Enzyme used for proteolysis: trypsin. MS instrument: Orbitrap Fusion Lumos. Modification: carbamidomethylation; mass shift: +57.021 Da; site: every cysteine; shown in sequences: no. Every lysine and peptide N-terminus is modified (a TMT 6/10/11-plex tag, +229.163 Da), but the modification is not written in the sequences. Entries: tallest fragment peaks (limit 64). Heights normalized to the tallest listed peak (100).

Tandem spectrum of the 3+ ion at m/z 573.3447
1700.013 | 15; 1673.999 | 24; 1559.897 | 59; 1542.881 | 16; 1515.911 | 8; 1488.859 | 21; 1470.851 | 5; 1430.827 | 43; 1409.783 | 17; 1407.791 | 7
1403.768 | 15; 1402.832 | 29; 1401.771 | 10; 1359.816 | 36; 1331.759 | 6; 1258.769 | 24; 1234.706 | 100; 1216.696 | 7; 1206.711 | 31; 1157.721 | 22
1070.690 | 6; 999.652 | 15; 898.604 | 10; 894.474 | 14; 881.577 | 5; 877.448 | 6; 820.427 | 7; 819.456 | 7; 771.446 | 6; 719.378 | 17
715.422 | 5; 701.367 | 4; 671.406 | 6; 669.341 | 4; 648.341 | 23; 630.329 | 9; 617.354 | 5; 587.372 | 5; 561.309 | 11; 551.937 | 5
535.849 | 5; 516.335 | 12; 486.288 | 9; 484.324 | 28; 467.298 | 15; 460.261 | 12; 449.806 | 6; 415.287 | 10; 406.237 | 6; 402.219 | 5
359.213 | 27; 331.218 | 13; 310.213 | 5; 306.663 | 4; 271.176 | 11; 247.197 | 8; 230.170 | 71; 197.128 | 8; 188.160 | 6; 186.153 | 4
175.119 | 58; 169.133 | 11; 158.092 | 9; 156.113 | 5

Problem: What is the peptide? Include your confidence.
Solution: ETTSATGKPVLR
Reliability: high
Runners-up: none found

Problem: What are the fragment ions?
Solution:
* 158.092 = y1-NH3
* 169.133 = internal PV-CO
* 175.119 = y1
* 197.128 = internal PV
* 230.170 = cleaved tag
* 271.176 = y2-NH3
* 310.213 = internal PVL
* 331.218 = a1
* 359.213 = b1
* 415.287 = internal GK
* 449.806 = y6 2+
* 460.261 = b2
* 467.298 = y4-NH3
* 484.324 = y4
* 516.335 = internal TGK
* 535.849 = y8 2+
* 561.309 = b3
* 587.372 = internal ATGK
* 630.329 = b4-H2O
* 648.341 = b4
* 671.406 = y11-H2O 2+
* 701.367 = b5-H2O
* 719.378 = b5
* 820.427 = b6
* 877.448 = b7
* 881.577 = y6-NH3
* 898.604 = y6
* 999.652 = y7
* 1070.690 = y8
* 1157.721 = y9
* 1206.711 = a8
* 1216.696 = b8-H2O
* 1234.706 = b8
* 1258.769 = y10
* 1331.759 = b9
* 1359.816 = y11
* 1402.832 = a10
* 1430.827 = b10

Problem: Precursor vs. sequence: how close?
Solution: Calculated m/z: 573.3453; error: -1.0 ppm.

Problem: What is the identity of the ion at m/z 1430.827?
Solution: That peak, m/z 1430.827, is b10: the first 10 residues (ETTSATGKPV), charge 1+.

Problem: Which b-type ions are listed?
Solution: b1, b2, b3, b4, b5, b6, b7, b8, b9 and b10.